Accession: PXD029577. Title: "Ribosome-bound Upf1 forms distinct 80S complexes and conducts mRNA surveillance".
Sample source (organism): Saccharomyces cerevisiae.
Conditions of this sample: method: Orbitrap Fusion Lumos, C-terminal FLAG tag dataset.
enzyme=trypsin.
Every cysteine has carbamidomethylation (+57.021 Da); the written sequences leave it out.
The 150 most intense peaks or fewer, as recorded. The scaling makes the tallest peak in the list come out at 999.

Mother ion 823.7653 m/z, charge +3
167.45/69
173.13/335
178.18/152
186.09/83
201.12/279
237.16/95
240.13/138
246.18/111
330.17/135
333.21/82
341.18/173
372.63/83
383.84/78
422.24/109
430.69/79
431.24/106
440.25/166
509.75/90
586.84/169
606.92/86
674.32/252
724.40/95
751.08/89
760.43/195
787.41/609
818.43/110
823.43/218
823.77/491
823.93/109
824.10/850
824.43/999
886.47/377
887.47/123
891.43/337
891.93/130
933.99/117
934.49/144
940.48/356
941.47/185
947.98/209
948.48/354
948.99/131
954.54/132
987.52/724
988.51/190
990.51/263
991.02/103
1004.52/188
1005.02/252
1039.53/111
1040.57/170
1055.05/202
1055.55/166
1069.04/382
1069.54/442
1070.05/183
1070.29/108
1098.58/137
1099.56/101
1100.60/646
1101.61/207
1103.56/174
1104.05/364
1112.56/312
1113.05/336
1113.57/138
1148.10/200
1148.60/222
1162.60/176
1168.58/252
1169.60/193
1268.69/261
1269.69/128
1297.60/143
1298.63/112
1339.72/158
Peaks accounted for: y2+ at 246.18 | y3+ at 333.21 | y10++ at 586.84 | b3+ at 330.17 | b8+ at 940.48 | b10+ at 1168.58 | b11+ at 1297.60 | b15++ at 891.43 | b16++ at 947.98 | b17++ at 1004.52 | b18++ at 1069.04 | b19++ at 1112.56 | y17-H2O++ at 1005.02 | b19-H2O++ at 1103.56 | b19-NH3++ at 1104.05 | precursor+++ at 823.77 | precursor+++ M+1 at 824.10 | precursor+++ M+2 at 824.43 | b15++ M+1 at 891.93 | b8+ M+1 at 941.47 | b16++ M+1 at 948.48 | b16++ M+2 at 948.99 | b18++ M+1 at 1069.54 | b18++ M+2 at 1070.05 | b19++ M+1 at 1113.05
Assignment: TDIIRPEDLDEERAQLLESVK
Match confidence: 90%
Modified residues: none
Molecular formula: C105H177N29O39
Calculated monoisotopic mass: 2468.2758 Da
Explained intensity: 45%
Bonds covered: 9 of 20
Organism: Saccharomyces cerevisiae